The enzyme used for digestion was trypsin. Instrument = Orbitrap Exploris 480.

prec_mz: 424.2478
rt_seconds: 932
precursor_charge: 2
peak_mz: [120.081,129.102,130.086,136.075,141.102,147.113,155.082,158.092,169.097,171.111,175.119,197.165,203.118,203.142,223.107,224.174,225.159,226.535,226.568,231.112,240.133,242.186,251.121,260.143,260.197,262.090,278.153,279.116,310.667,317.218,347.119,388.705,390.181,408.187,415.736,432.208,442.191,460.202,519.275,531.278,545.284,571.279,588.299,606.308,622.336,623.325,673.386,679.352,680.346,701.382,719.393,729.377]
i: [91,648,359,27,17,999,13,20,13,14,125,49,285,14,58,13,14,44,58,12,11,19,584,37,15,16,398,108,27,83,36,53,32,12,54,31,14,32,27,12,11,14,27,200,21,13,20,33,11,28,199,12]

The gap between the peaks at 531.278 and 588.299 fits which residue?
The gap comes to 57.021. The residue that fits is glycine (G), residue mass 57.021.

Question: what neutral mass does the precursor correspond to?
M = (m/z − 1.00728) × 2 = 846.481 Da.

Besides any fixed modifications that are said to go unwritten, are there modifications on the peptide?
Nope.

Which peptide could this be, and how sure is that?
1. KLSSDGIK | 99%

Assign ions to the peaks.
y1-H2O (129.102), y1-NH3 (130.086), y1 (147.113), GI internal (171.111), b2-H2O (224.174), b2-NH3 (225.159), b2 (242.186), y5(2+) (260.143), y2 (260.197), y3 (317.218), SSDG internal (347.119), precursor-NH3(2+) (415.736), y5 (519.275), b5 (531.278), b6 (588.299), y6 (606.308), a7 (673.386), b7 (701.382), y7 (719.393)

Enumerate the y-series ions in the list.
y1, y2, y3, y5, y6 and y7.

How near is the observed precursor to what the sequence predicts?
From the calculated m/z, 424.2478, an error of 0.0 ppm follows.

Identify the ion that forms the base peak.
At m/z 147.113: y1, corresponding to the last residue (K), charge 1+.